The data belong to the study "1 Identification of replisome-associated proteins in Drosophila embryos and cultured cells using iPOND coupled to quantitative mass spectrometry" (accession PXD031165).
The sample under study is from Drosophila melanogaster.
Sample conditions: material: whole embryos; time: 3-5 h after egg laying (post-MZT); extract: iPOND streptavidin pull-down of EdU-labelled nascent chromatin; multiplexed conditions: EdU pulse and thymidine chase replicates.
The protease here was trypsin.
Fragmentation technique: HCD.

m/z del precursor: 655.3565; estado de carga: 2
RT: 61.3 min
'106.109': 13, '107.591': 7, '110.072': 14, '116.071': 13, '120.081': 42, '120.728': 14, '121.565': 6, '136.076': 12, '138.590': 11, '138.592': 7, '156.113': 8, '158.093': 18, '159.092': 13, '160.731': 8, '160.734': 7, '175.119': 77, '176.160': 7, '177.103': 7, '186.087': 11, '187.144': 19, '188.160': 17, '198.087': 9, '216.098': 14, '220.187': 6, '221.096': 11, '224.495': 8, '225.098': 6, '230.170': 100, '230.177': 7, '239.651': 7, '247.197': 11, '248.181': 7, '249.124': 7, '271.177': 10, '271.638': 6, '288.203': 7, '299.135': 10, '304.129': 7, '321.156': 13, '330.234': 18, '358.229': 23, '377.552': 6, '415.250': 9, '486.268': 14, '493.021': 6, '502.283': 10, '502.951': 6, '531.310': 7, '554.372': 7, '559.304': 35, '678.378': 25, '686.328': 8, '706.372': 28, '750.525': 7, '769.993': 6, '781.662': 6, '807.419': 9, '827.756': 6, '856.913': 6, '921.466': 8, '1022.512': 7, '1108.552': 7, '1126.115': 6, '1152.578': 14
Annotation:
ion	m/z
y1	175.119
y2	288.203
b1	358.229
b2	415.250
b3	502.283
b4	559.304
b5	706.372
b6	807.419
b7	921.466
b8	1022.512
y1-NH3	158.093
y2-NH3	271.177
y4-NH3	486.268
a1	330.234
a4	531.310
a5	678.378
immonium F	120.081
tag ion	230.170
Peptide candidates:
* (+229.16)-QGSGFTNTIR: firm, 99%
Theoretical neutral mass: 1308.6989 Da
Matched intensity: 52%
Cleavages seen: 9 of 9
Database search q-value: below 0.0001
Organism: Drosophila melanogaster
Neutral mass: 1308.698 Da
Order taken from the database: none